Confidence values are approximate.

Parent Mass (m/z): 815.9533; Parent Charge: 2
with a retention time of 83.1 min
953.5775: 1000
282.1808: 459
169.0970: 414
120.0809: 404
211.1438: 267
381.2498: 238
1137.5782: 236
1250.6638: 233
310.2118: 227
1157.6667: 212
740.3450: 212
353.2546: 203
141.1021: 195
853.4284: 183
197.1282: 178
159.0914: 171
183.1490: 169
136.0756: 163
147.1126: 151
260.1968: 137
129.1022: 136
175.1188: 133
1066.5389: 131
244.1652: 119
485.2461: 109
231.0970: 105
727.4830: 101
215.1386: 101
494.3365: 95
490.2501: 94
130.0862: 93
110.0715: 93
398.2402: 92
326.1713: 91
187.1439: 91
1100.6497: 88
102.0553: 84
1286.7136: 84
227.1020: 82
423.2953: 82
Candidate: APLVLANVLSYDDIK
Certainty: 99%
Theoretical neutral mass: 1629.8978 Da; Mass error: -3.5 ppm; Intensity explained: 56%; Source protein: ADP-ribosylarginine hydrolase CG2909 (CG2909, Q9W2W5); Protein positions: 165-179; Taxon: Drosophila melanogaster; Measured neutral mass: 1629.892 Da; Order taken from the database: A1-P2, N7-V8, S10-Y11
Explained peaks:
y1-H2O: 129.1022
y1-NH3: 130.0862
imm. Y: 136.0756
a2: 141.1021
y1: 147.1126
b2: 169.0970
int(PL-CO): 183.1490
int(PL): 211.1438
y2: 260.1968
b3: 282.1808
int(PLV): 310.2118
a4: 353.2546
b4: 381.2498
int(VLAN): 398.2402
int(PLVL): 423.2953
y4: 490.2501
b5: 494.3365
y6: 740.3450
y7: 853.4284
y9: 1066.5389
y10: 1137.5782
y11: 1250.6638

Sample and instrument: The material is from Drosophila melanogaster. Digestion enzyme: trypsin. Instrument: Q Exactive, HCD.